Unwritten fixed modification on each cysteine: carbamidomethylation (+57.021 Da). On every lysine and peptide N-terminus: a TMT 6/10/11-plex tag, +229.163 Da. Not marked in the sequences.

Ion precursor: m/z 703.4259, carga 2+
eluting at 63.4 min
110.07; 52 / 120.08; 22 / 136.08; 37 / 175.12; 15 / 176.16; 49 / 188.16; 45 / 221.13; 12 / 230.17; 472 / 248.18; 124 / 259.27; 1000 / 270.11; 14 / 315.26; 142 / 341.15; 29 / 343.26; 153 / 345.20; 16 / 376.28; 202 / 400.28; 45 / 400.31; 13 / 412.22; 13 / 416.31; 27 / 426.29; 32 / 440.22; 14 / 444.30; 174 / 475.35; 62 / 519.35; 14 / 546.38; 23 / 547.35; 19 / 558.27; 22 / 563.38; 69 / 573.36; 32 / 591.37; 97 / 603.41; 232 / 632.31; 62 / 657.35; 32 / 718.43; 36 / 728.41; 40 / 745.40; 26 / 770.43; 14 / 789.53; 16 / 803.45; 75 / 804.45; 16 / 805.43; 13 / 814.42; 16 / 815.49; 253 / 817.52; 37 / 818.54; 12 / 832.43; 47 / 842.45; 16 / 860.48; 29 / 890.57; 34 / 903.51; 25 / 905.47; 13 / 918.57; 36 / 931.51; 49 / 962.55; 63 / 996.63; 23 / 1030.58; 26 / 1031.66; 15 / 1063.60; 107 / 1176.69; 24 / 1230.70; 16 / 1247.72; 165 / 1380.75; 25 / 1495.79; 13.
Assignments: y1 376.28 | y2 475.35 | y3 546.38 | y4 603.41 | y5 718.43 | y6 815.49 | y7 962.55 | y8 1063.60 | b1 343.26 | b2 444.30 | b3 591.37 | b5 803.45 | b6 860.48 | b7 931.51 | b8 1030.58 | b2-H2O 426.29 | b3-H2O 573.36 | a1 315.26 | a2 416.31 | a3 563.38 | a7 903.51 | internal PDG 270.11 | internal PDGA 341.15 | internal PDGAV 440.22 | Imm-F 120.08 | cleaved tag 230.17
Call: ITFPDGAVK
Estimated confidence: near certain
Alternatives: -
Elemental formula: C60[13C]8H110N12[15N]2O17 | Backbone bonds with an ion: 8 of 8 | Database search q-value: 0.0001 | Protein: Threonine--tRNA ligase 1 (thrS, P18255) | Protein positions: 7-15 | Neutral mass: 1404.837 Da | Stretches of unproven order: none

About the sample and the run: Taxonomy: Bacillus subtilis PY79. Sample details: strain: PY79; material: mature spores; extract: high pH reversed-phase peptide fraction; fraction: 6. Proteolysis was carried out with trypsin. MS used: Orbitrap Fusion.